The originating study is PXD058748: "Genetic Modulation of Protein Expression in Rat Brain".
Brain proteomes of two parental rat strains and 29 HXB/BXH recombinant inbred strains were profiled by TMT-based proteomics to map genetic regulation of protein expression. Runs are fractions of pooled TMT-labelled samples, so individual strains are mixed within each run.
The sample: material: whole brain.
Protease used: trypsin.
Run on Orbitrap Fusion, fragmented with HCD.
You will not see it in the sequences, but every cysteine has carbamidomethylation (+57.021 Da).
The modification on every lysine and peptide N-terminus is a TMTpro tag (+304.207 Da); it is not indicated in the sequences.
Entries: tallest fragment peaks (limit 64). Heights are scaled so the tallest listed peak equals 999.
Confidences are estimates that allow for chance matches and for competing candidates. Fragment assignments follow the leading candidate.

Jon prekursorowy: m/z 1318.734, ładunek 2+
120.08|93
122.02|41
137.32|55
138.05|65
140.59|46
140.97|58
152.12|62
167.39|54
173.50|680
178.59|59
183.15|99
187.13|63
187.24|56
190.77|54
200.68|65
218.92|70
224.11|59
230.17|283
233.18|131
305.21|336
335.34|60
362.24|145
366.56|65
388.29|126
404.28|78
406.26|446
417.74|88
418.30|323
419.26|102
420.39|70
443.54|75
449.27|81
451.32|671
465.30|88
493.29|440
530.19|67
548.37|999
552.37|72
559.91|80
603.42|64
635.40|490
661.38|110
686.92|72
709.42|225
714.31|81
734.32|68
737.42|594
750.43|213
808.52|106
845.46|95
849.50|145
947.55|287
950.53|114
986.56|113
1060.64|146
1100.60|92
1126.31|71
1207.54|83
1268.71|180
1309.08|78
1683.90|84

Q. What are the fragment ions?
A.
mz,ion
451.32,y1
548.37,y2
635.40,y3
750.43,y4
849.50,y5
986.56,y6
1100.60,y7
845.46,y12 2+
950.53,y14 2+
406.26,b1
493.29,b2
737.42,b4
947.55,b6
1060.64,b7
465.30,a2
709.42,a4
120.08,imm F
305.21,cleaved tag

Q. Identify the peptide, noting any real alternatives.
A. TSPFPILLSFENHVDSPK
ID confidence: near certain, 99%

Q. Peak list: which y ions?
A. y1, y2, y3, y4, y5, y6, y7, y12 and y14.

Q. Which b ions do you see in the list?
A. b1, b2, b4, b6 and b7.